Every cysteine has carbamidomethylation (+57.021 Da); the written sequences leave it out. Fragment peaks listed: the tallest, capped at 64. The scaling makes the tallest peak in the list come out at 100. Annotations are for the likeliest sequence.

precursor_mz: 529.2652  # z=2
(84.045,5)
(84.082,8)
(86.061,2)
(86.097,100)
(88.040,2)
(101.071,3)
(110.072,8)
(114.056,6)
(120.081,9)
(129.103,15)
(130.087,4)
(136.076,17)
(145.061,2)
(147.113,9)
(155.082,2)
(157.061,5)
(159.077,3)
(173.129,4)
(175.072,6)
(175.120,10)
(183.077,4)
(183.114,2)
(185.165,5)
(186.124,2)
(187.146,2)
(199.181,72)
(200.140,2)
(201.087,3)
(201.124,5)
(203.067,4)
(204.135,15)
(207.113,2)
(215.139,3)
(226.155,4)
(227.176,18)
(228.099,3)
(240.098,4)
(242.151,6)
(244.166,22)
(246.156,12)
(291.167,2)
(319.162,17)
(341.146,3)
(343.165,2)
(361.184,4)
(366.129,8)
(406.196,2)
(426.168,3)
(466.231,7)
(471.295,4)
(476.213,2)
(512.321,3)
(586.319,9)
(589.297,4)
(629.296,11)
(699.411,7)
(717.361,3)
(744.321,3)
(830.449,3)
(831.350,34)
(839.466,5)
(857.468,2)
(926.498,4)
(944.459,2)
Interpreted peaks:
y(1) +K 147.113
y(2) +G 204.135
y(3) +N[+0.9840] 319.162
y(4) +F 466.231
y(5) +Y 629.296
y(6) +D 744.321
y(7) +S 831.350
b(2) +LI 227.176
y(1)-H2O 129.103
y(1)-NH3 130.087
y(2)-H2O 186.124
a(2) 199.181
int(IS-CO) 173.129
int(SD-CO) 175.072
int(IS-H2O) 183.114
int(IS) 201.124
int(SD) 203.067
int(SDY) 366.129
int(DYF) 426.168
imm K-NH3 84.082
imm L/I 86.097
imm D 88.040
imm F 120.081
imm Y 136.076
ID: LISDYFN[+0.9840]GK, 0.99
PTMs: deamidation on N7 | Chemical formula: C49H72N10O16 | Calculated mass: 1056.5128 Da | Precursor mass error: +2.9 ppm | Share of listed intensity explained: 67% | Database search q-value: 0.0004 | Protein: Heat shock protein 70 (SMACR_08900, A0A8S8ZGZ7) | Location: 347-355 | Stretches of unproven order: none

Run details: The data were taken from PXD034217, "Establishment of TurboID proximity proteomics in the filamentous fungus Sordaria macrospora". Species of origin: Sordaria macrospora. Recorded for this sample: material: mycelium; medium: Sordaria Westergaard's medium with 50 nM biotin and 40 mg/L arginine; time: 4 days growth; treatment: biotin boost 10 µM, 30 min; extract: biotin affinity purification (Strep-Tactin). The digesting enzyme was trypsin. The instrument in this experiment was Q Exactive HF. Charge deconvolution was applied to those fragments whose charge was readable.